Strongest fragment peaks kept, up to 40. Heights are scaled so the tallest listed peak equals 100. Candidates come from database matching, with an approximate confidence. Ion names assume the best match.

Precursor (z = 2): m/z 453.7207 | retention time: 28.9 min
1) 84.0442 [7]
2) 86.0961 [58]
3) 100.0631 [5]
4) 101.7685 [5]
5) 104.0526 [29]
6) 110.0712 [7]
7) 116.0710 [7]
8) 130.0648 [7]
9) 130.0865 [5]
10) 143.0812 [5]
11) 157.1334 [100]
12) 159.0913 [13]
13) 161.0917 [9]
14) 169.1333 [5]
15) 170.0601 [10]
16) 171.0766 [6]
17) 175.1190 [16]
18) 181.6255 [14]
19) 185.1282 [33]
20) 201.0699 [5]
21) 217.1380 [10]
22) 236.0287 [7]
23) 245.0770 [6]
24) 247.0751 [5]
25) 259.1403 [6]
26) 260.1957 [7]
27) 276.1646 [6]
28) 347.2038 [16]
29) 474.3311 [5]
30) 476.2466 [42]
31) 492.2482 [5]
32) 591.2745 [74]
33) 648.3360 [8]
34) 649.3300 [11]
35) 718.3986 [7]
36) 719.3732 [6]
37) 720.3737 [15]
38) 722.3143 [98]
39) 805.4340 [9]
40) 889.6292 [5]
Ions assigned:
175.1190 y1+
276.1646 y2+
347.2038 y3+
476.2466 y4+
591.2745 y5+
722.3143 y6+
185.1282 b2+
259.1403 y2-NH3+
157.1334 a2+
245.0770 internal-DE
247.0751 internal-MD
84.0442 imm E-H2O
86.0961 imm L/I
104.0526 imm M
Peptide matches:
1) ALMDEATR	almost certain, 99%
Modified residues: none; Formula: C36H63N11O14S; Share of listed intensity explained: 71%; Bond coverage: 6 of 7; Peptide ends: one end was not made by the enzyme

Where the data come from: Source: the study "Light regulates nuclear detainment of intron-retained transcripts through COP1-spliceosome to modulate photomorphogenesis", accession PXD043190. Sample organism: Arabidopsis thaliana. Sample conditions: genotype: DCS1 overexpression (YFP tag); treatment: immunoprecipitation bait DCS1 (YFP tag). The proteins were cleaved with trypsin. The fragmentation method was HCD, and the measurements were made on Orbitrap Fusion.